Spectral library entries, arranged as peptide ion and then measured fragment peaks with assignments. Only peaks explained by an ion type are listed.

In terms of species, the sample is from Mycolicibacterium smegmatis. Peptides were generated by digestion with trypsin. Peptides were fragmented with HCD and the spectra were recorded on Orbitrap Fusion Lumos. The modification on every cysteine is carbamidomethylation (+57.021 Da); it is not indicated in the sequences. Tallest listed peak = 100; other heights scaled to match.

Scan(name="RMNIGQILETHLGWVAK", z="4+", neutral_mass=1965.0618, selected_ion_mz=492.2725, peakList=[(159.112, 4, "y3++"), (186.086, 13, "internal-GQ"), (218.149, 17, "y2"), (243.132, 9, "internal-LE"), (286.651, 11, "b5++"), (288.148, 7, "b2"), (317.217, 5, "y3"), (374.196, 6, "a3"), (385.163, 3, "b3-NH3"), (402.190, 100, "b3"), (405.733, 15, "y7++"), (456.257, 20, "y8++"), (487.279, 27, "a4"), (511.772, 19, "y9-H2O++"), (515.273, 26, "b4"), (560.315, 23, "y5"), (572.294, 37, "b5"), (577.319, 49, "y10++"), (633.861, 23, "y11++"), (672.357, 10, "a6"), (673.400, 17, "y6"), (689.380, 15, "y12-NH3++"), (700.352, 54, "b6"), (717.891, 6, "y13-NH3++"), (726.400, 4, "y13++"), (785.444, 5, "a7"), (810.457, 16, "y7"), (813.437, 8, "b7"), (911.505, 19, "y8"), (1022.538, 3, "y9-H2O"), (1040.547, 15, "y9"), (1153.633, 8, "y10")])
Assignment confidence: confident, 99%

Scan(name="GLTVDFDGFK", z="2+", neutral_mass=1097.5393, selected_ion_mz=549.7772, peakList=[(129.102, 25, "y1-H2O"), (143.117, 72, "a2"), (171.112, 24, "b2"), (173.128, 36, "internal-TV-CO"), (187.107, 85, "internal-VD-CO"), (187.143, 13, "internal-LT-CO"), (201.122, 13, "internal-TV"), (215.101, 45, "internal-VD"), (215.138, 15, "internal-LT"), (244.164, 32, "a3"), (272.159, 19, "b3"), (351.201, 13, "y3"), (435.150, 7, "internal-DFDG"), (540.769, 18, "parent-H2O++"), (613.295, 25, "y5"), (728.322, 100, "y6"), (827.391, 36, "y7"), (928.434, 41, "y8")])
Assignment confidence: confident, 99%